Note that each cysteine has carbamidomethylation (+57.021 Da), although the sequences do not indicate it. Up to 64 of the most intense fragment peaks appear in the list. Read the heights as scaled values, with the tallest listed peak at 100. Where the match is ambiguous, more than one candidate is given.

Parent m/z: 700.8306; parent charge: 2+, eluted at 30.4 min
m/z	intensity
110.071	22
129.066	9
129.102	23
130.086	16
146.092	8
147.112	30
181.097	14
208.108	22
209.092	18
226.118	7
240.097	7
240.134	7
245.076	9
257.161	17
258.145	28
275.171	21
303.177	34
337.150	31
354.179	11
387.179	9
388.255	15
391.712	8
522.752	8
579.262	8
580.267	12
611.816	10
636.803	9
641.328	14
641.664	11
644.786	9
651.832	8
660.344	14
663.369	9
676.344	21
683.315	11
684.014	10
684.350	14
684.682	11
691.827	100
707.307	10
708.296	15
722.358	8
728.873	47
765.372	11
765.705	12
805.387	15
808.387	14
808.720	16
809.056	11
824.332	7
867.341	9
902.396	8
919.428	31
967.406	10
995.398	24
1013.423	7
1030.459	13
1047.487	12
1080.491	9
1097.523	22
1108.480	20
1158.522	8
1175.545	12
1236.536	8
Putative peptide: QPQQNECQIQK - firm, 99%
Molecular formula: C56H93N19O21S
Matched intensity: 55%
Backbone bonds with an ion: 9 of 10
Stretches of unproven order: C7-Q8
Ion assignments: y1 (147.112), y2 (275.171), y3 (388.255), y5 (676.344), y6 (805.387), y7 (919.428), y8 (1047.487), y9 (1175.545), y10++ (636.803), b2 (226.118), b3 (354.179), y1-H2O (129.102), y1-NH3 (130.086), y2-H2O (257.161), y2-NH3 (258.145), y7-NH3 (902.396), y8-NH3 (1030.459), y9-NH3 (1158.522), b2-H2O (208.108), b2-NH3 (209.092), b3-NH3 (337.150), b6-H2O (707.307), b6-NH3 (708.296), b7-H2O (867.341), b8-H2O (995.398), b9-H2O (1108.480), b10-H2O (1236.536), precursor-H2O++ (691.827)

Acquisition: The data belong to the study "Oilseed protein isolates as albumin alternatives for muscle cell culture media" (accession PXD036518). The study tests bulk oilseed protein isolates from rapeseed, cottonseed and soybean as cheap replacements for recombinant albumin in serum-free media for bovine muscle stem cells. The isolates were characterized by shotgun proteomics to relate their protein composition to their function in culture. Experimental condition: organism: Glycine max; material: soybean protein isolate; extract: alkaline extraction, acid precipitation, soluble at pH 7.2, ultrafiltration 3 kDa. Peptides were produced with trypsin as the protease. How were the spectra acquired? On Orbitrap Exploris 480, using HCD.